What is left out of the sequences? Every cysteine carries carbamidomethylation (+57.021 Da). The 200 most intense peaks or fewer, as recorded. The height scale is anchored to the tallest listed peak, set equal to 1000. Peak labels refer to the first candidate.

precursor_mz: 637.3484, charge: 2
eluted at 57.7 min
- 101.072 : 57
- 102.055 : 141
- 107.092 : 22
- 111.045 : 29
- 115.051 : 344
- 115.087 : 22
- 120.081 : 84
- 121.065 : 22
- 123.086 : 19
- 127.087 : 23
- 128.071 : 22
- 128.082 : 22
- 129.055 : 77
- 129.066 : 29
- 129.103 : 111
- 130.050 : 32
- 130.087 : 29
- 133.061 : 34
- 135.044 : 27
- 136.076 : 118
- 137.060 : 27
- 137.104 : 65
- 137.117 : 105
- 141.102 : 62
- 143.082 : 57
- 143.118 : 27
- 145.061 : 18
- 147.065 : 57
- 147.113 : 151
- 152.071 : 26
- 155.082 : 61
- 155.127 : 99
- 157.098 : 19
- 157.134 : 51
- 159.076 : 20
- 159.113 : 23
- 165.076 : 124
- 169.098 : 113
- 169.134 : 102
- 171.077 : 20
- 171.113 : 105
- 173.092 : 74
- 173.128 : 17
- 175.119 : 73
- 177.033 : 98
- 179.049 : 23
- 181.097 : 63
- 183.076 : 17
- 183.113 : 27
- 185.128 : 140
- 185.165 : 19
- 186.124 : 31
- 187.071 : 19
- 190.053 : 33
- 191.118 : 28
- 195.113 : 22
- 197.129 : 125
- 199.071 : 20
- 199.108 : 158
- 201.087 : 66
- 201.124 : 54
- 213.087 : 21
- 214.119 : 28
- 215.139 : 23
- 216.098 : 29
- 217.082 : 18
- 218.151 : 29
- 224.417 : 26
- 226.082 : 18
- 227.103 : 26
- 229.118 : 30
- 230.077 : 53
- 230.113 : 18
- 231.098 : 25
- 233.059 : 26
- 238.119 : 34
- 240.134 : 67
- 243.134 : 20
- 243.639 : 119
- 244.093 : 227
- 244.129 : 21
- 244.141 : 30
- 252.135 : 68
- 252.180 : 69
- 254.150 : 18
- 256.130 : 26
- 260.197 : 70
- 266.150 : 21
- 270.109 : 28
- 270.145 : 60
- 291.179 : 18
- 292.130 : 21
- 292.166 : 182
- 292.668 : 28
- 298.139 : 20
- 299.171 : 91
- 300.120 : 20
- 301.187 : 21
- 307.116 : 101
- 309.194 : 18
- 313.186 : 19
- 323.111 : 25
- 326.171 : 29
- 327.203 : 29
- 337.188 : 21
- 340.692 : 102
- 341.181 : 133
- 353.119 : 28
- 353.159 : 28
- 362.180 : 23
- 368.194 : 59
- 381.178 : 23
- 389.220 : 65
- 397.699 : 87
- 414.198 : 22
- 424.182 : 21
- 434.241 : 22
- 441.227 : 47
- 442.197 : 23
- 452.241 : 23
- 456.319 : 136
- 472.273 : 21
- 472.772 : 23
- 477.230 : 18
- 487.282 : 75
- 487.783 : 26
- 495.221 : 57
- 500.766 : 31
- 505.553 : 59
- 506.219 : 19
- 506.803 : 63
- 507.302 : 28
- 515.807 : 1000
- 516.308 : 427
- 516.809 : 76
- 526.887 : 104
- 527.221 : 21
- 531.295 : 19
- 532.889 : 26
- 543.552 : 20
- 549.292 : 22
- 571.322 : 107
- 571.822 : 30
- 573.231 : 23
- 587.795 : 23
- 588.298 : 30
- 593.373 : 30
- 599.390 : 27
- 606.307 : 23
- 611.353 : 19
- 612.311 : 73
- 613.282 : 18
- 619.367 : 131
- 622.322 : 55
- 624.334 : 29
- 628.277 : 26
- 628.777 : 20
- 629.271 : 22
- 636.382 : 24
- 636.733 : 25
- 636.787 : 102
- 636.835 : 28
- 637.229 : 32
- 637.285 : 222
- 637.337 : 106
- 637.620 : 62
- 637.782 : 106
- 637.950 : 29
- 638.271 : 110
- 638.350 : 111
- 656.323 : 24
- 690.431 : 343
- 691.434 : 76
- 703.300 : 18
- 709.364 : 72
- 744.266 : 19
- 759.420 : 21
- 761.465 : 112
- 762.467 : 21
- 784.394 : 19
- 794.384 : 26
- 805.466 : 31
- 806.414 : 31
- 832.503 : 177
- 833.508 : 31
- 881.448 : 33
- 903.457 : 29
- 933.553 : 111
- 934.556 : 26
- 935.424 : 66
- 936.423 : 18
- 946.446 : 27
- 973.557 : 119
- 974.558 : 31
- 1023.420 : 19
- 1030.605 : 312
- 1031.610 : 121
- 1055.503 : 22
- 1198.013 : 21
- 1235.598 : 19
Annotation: y10²⁺ at 515.81; y10²⁺ 13C at 516.31; b1 at 115.05; y6 at 690.43; y10 at 1030.61; b2 at 244.09; y8 at 832.50; y1 at 147.11; immonium E at 102.06; y4 at 456.32; internal PTAA at 341.18; y10 13C at 1031.61; y7 at 761.47; y1-H2O at 129.10; y9 at 933.55; y11-H2O²⁺ at 571.32; y10²⁺ 13C2 at 516.81; y6 13C at 691.43; y2 at 260.20; internal PTA-H2O at 252.14; internal AAP at 240.13; y10-H2O²⁺ at 506.80; internal PTA at 270.15; b5-H2O at 495.22; y8 13C at 833.51; y5 at 593.37; y11-H2O²⁺ 13C at 571.82; a2 at 216.10; y1-NH3 at 130.09; y10-H2O²⁺ 13C at 507.30; y9 13C at 934.56; b4 at 442.20; a4 at 414.20; y7 13C at 762.47; b4-H2O at 424.18; internal TAA at 244.13; b2-H2O at 226.08
Peptide matches:
1. (+43.01)-AEPTAAPHPVLK, 99%
Modifications: carbamylation on the N-terminus | Molecular formula: C57H92N16O17 | Precursor mass error: -0.3 ppm | Share of listed intensity explained: 39% | Bonds covered: 10 of 11 | Protein: Transcriptional repressor p66-alpha (GATAD2A, Q86YP4) | Residues: 488-499 | Protein's organism: Homo sapiens | Order taken from the database: P9-V10

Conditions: In terms of species, the sample is from Homo sapiens. Cleavage enzyme: trypsin. Fragmentation method: HCD.